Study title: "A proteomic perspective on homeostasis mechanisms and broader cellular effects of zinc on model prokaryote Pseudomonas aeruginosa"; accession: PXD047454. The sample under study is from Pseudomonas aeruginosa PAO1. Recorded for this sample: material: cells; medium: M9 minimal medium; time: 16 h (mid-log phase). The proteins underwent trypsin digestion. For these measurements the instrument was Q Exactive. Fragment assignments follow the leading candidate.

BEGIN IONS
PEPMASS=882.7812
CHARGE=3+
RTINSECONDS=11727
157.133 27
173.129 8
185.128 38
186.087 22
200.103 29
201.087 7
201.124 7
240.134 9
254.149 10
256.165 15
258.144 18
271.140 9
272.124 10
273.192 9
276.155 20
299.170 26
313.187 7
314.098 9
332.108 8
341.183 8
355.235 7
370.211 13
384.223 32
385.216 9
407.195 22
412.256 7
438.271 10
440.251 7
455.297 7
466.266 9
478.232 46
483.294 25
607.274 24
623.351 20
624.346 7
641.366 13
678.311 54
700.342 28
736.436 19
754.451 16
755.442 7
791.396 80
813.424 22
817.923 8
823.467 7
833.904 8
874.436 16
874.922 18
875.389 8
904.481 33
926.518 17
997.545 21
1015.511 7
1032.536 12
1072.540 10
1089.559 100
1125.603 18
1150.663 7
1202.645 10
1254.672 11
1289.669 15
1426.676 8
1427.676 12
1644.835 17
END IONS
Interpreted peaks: [(157.13, "a2"), (173.13, "internal IS-CO"), (185.13, "b2"), (186.09, "internal AN"), (200.10, "internal AQ"), (201.09, "internal AE"), (201.12, "internal IS"), (256.17, "b3"), (258.14, "y2-H2O"), (272.12, "internal AEA"), (276.16, "y2"), (299.17, "internal AQV"), (313.19, "internal IAQ"), (314.10, "internal SDE-H2O"), (332.11, "internal SDE"), (355.24, "internal QII"), (384.22, "b4"), (407.20, "y3"), (412.26, "internal IAQV"), (455.30, "a5"), (466.27, "b5-NH3"), (478.23, "y4"), (483.29, "b5"), (607.27, "y5"), (623.35, "b7-H2O"), (641.37, "b7"), (678.31, "y6"), (736.44, "b8-H2O"), (754.45, "b8"), (791.40, "y7"), (823.47, "b9-H2O"), (904.48, "y8"), (1015.51, "y9-NH3"), (1032.54, "y9"), (1072.54, "y10-NH3"), (1089.56, "y10"), (1202.65, "y11"), (1289.67, "y12"), (1426.68, "b15-H2O"), (1427.68, "b15-NH3")]
ID: AIAQVGTISANSDESIGQIIAEAMEK
Probability: 99%
Monoisotopic mass: 2645.3218 Da
Precursor error: -0.0 ppm
Intensity explained: 74%
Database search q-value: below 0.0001
Protein: Chaperonin GroEL (groEL, P30718)
Location: 143-168
Taxon: Pseudomonas aeruginosa
Precursor neutral mass: 2645.322 Da
Residues the ladder does not order: A1-I2, G6-T7, S9-E14, E25-K26